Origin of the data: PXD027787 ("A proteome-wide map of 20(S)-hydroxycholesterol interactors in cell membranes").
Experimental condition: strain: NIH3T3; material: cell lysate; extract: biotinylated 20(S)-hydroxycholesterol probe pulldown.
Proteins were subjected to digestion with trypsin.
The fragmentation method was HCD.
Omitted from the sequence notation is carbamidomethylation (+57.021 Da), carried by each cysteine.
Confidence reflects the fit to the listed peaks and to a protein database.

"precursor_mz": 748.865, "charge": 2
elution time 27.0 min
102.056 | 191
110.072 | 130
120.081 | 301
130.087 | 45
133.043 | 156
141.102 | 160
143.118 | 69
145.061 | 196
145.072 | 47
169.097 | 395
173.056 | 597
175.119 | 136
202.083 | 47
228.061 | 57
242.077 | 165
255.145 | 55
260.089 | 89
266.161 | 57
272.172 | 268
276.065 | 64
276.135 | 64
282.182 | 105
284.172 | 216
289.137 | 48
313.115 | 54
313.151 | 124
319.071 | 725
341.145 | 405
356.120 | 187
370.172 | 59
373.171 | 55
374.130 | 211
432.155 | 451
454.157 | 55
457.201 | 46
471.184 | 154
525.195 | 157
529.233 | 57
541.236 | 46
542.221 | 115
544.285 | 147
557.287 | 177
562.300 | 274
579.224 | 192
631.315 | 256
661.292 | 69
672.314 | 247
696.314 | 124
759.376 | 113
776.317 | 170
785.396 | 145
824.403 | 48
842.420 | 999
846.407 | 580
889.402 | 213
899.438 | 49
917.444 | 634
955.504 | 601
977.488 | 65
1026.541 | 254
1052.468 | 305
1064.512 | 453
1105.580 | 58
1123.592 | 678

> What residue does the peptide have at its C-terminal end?
Lysine, K.

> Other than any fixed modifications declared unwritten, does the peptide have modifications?
Yes - carbamylation on the N-terminus.

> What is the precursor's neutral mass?
Neutral mass: 1495.715 Da; formula: (m/z − 1.00728) × 2.

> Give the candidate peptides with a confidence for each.
  [Carbamyl]-ESNPALGIDCLHK (0.90)

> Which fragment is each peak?
y7 842.420 | y10 1123.592 | y8 955.504 | b1 173.056 | internal-PA 169.097 | y10++ 562.300 | y9 1026.541 | y5 672.314 | y2 284.172 | b3 374.130 | a1 145.061 | imm. E 102.056 | b3-H2O 356.120 | y4 557.287 | b2-H2O 242.077 | internal-PA-CO 141.102 | b5-NH3 525.195 | imm. C(cam) 133.043 | b4 471.184 | y6 785.396 | imm. H 110.072 | b5 542.221 | internal-PAL 282.182 | b2 260.089 | internal-DC 276.065 | internal-SNPA 370.172 | y10-H2O 1105.580 | y2-H2O 266.161 | b4-NH3 454.157 | y7-H2O 824.403 | internal-SN 202.083 | y1-NH3 130.087

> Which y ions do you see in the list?
y2, y4, y5, y6, y7, y8, y9 and y10.

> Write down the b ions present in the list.
b1, b2, b3, b4 and b5.

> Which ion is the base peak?
The peak at m/z 842.420 is y7: the last 7 residues (GIDCLHK), charge 1+.

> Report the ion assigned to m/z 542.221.
The identity of the m/z 542.221 peak is b5: the first 5 residues (ESNPA), charge 1+.